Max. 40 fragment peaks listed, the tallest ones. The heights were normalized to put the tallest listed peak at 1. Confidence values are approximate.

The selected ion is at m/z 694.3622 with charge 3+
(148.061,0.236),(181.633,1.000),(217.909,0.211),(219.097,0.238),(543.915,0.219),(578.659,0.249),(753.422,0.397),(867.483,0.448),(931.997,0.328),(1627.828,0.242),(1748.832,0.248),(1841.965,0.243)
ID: DHRPISLHGPKPVAVEEAE
Assignment confidence: weak
Alternatives: nothing close
Ion assignments: 867.483 [b16(2+)]; 753.422 [b14(2+)]; 931.997 [b17(2+)]; 219.097 [y2]; 148.061 [y1]

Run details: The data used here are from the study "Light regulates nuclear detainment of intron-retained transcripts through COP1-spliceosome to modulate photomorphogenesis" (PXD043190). The sample was obtained from Arabidopsis thaliana. Sample conditions: genotype: DCS2 overexpression (YFP tag); treatment: immunoprecipitation bait DCS2 (YFP tag). The peptides come from proteins digested with trypsin. The peptide ions were fragmented by HCD; the mass spectrometer was Orbitrap Fusion.